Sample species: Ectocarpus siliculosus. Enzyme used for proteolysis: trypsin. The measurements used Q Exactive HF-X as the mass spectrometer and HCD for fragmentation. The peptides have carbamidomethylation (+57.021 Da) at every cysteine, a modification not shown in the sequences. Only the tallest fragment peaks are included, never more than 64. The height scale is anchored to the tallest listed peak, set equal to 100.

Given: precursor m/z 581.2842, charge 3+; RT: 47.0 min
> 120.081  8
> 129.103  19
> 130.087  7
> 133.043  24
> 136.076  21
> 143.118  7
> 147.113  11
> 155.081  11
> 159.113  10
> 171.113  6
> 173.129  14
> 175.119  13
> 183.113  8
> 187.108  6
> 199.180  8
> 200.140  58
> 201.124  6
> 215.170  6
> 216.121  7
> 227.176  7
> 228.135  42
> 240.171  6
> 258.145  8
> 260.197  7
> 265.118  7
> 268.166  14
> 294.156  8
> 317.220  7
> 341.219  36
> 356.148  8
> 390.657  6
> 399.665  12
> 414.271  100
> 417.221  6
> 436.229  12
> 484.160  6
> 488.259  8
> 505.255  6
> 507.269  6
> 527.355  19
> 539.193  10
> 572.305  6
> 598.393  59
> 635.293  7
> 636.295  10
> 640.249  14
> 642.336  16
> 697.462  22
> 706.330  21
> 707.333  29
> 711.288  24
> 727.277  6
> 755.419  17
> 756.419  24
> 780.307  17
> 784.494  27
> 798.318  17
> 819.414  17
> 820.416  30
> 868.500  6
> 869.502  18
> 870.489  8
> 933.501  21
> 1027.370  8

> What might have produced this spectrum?
GVHCADASCSVALPGIK - high, 99%

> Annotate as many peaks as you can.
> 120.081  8 n/a
> 129.103  19 a2
> 130.087  7 y1-NH3
> 133.043  24 Imm-C(cam)
> 136.076  21 n/a
> 143.118  7 internal VA-CO
> 147.113  11 y1
> 155.081  11 internal PG
> 159.113  10 y3²⁺
> 171.113  6 internal VA
> 173.129  14 n/a
> 175.119  13 n/a
> 183.113  8 n/a
> 187.108  6 internal SV
> 199.180  8 n/a
> 200.140  58 n/a
> 201.124  6 n/a
> 215.170  6 n/a
> 216.121  7 n/a
> 227.176  7 n/a
> 228.135  42 n/a
> 240.171  6 n/a
> 258.145  8 internal SVA
> 260.197  7 y2
> 265.118  7 n/a
> 268.166  14 internal LPG
> 294.156  8 b3
> 317.220  7 y3
> 341.219  36 n/a
> 356.148  8 b7²⁺
> 390.657  6 b8-H2O²⁺
> 399.665  12 b8²⁺
> 414.271  100 y4
> 417.221  6 n/a
> 436.229  12 n/a
> 484.160  6 internal HCAD
> 488.259  8 n/a
> 505.255  6 n/a
> 507.269  6 n/a
> 527.355  19 y5
> 539.193  10 n/a
> 572.305  6 n/a
> 598.393  59 y6
> 635.293  7 n/a
> 636.295  10 n/a
> 640.249  14 b6
> 642.336  16 n/a
> 697.462  22 y7
> 706.330  21 n/a
> 707.333  29 n/a
> 711.288  24 b7
> 727.277  6 n/a
> 755.419  17 n/a
> 756.419  24 n/a
> 780.307  17 b8-H2O
> 784.494  27 y8
> 798.318  17 b8
> 819.414  17 n/a
> 820.416  30 n/a
> 868.500  6 n/a
> 869.502  18 n/a
> 870.489  8 n/a
> 933.501  21 n/a
> 1027.370  8 b10-H2O
Likely co-fragmented peptide: NLLLAM(ox)AGNAR [z=2] - y1 175.119, b2 228.135, b3 341.219, y4 417.221, y5 488.259, y6 635.293, y7 706.330, y8 819.414